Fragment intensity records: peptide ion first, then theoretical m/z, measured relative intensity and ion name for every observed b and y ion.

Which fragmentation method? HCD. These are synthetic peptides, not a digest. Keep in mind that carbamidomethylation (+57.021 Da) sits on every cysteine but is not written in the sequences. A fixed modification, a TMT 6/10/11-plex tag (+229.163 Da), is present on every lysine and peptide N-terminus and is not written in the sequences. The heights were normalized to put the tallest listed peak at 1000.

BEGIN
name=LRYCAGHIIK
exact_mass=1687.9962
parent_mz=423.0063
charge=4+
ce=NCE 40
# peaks
peak_mz=250.181, rel_int=70, ion=b2 2+ | peak_mz=331.713, rel_int=40, ion=b3 2+ | peak_mz=343.254, rel_int=110, ion=b1 | peak_mz=376.276, rel_int=1000, ion=y1 | peak_mz=411.728, rel_int=120, ion=b4 2+ | peak_mz=447.247, rel_int=120, ion=b5 2+ | peak_mz=475.758, rel_int=470, ion=b6 2+ | peak_mz=489.360, rel_int=740, ion=y2
peak_mz=499.355, rel_int=30, ion=b2 | peak_mz=544.287, rel_int=160, ion=b7 2+ | peak_mz=602.444, rel_int=70, ion=y3 | peak_mz=662.419, rel_int=30, ion=b3 | peak_mz=822.449, rel_int=20, ion=b4 | peak_mz=893.486, rel_int=60, ion=b5 | peak_mz=950.508, rel_int=340, ion=b6 | peak_mz=1087.567, rel_int=10, ion=b7
END

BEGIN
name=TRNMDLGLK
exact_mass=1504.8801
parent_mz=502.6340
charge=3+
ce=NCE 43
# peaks
peak_mz=244.163, rel_int=150, ion=b2 2+ | peak_mz=245.184, rel_int=10, ion=y2 2+ | peak_mz=301.185, rel_int=130, ion=b3 2+ | peak_mz=331.218, rel_int=40, ion=b1 | peak_mz=366.705, rel_int=60, ion=b4 2+ | peak_mz=376.276, rel_int=610, ion=y1 | peak_mz=424.218, rel_int=1000, ion=b5 2+ | peak_mz=480.760, rel_int=40, ion=b6 2+
peak_mz=489.360, rel_int=180, ion=y2 | peak_mz=509.271, rel_int=150, ion=b7 2+ | peak_mz=546.381, rel_int=510, ion=y3 | peak_mz=565.813, rel_int=40, ion=b8 2+ | peak_mz=588.342, rel_int=10, ion=y8 2+ | peak_mz=601.362, rel_int=10, ion=b3 | peak_mz=659.465, rel_int=270, ion=y4 | peak_mz=732.402, rel_int=20, ion=b4
peak_mz=774.492, rel_int=60, ion=y5 | peak_mz=847.429, rel_int=120, ion=b5 | peak_mz=905.533, rel_int=20, ion=y6 | peak_mz=960.513, rel_int=10, ion=b6 | peak_mz=1017.535, rel_int=40, ion=b7 | peak_mz=1019.576, rel_int=20, ion=y7 | peak_mz=1130.619, rel_int=20, ion=b8
END

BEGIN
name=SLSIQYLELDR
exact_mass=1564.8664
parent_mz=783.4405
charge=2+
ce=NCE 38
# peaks
peak_mz=175.119, rel_int=1000, ion=y1 | peak_mz=290.146, rel_int=60, ion=y2 | peak_mz=317.202, rel_int=410, ion=b1 | peak_mz=403.230, rel_int=270, ion=y3 | peak_mz=430.286, rel_int=250, ion=b2 | peak_mz=517.318, rel_int=440, ion=b3 | peak_mz=532.273, rel_int=70, ion=y4 | peak_mz=630.402, rel_int=250, ion=b4
peak_mz=645.357, rel_int=50, ion=y5 | peak_mz=758.461, rel_int=530, ion=b5 | peak_mz=808.420, rel_int=70, ion=y6 | peak_mz=921.524, rel_int=270, ion=b6 | peak_mz=936.479, rel_int=70, ion=y7 | peak_mz=1034.608, rel_int=70, ion=b7 | peak_mz=1049.563, rel_int=60, ion=y8 | peak_mz=1136.595, rel_int=130, ion=y9
peak_mz=1163.651, rel_int=100, ion=b8 | peak_mz=1249.679, rel_int=70, ion=y10 | peak_mz=1276.735, rel_int=20, ion=b9 | peak_mz=1391.762, rel_int=110, ion=b10
END

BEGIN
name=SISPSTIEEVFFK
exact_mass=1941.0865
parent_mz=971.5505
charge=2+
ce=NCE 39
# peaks
peak_mz=317.202, rel_int=1000, ion=b1 | peak_mz=376.276, rel_int=660, ion=y1 | peak_mz=430.286, rel_int=700, ion=b2 | peak_mz=514.287, rel_int=10, ion=y6 2+ | peak_mz=517.318, rel_int=830, ion=b3 | peak_mz=523.344, rel_int=510, ion=y2 | peak_mz=614.371, rel_int=20, ion=b4 | peak_mz=670.413, rel_int=500, ion=y3
peak_mz=701.403, rel_int=120, ion=b5 | peak_mz=769.481, rel_int=220, ion=y4 | peak_mz=802.451, rel_int=210, ion=b6 | peak_mz=898.524, rel_int=150, ion=y5 | peak_mz=915.535, rel_int=120, ion=b7 | peak_mz=1027.566, rel_int=150, ion=y6 | peak_mz=1044.578, rel_int=140, ion=b8 | peak_mz=1140.650, rel_int=60, ion=y7
peak_mz=1173.620, rel_int=270, ion=b9 | peak_mz=1241.698, rel_int=40, ion=y8 | peak_mz=1272.688, rel_int=140, ion=b10 | peak_mz=1328.730, rel_int=30, ion=y9 | peak_mz=1419.757, rel_int=70, ion=b11 | peak_mz=1425.783, rel_int=150, ion=y10 | peak_mz=1512.815, rel_int=80, ion=y11 | peak_mz=1566.825, rel_int=20, ion=b12
peak_mz=1625.899, rel_int=20, ion=y12
END

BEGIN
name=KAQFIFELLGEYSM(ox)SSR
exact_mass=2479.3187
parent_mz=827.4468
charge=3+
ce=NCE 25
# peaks
peak_mz=175.119, rel_int=40, ion=y1 | peak_mz=262.151, rel_int=30, ion=y2 | peak_mz=349.183, rel_int=30, ion=y3 | peak_mz=393.766, rel_int=100, ion=b3 2+ | peak_mz=467.300, rel_int=180, ion=b4 2+ | peak_mz=496.218, rel_int=30, ion=y4 | peak_mz=523.842, rel_int=510, ion=b5 2+ | peak_mz=583.250, rel_int=100, ion=y5
peak_mz=597.376, rel_int=250, ion=b6 2+ | peak_mz=661.897, rel_int=750, ion=b7 2+ | peak_mz=718.439, rel_int=1000, ion=b8 2+ | peak_mz=746.314, rel_int=140, ion=y6 | peak_mz=774.981, rel_int=820, ion=b9 2+ | peak_mz=803.492, rel_int=270, ion=b10 2+ | peak_mz=868.013, rel_int=260, ion=b11 2+ | peak_mz=875.356, rel_int=100, ion=y7
peak_mz=932.378, rel_int=600, ion=y8 | peak_mz=949.545, rel_int=60, ion=b12 2+ | peak_mz=993.061, rel_int=40, ion=b13 2+ | peak_mz=1045.462, rel_int=160, ion=y9 | peak_mz=1046.676, rel_int=40, ion=b5 | peak_mz=1153.611, rel_int=30, ion=b16 2+ | peak_mz=1158.546, rel_int=70, ion=y10 | peak_mz=1287.589, rel_int=60, ion=y11
peak_mz=1434.657, rel_int=40, ion=y12
END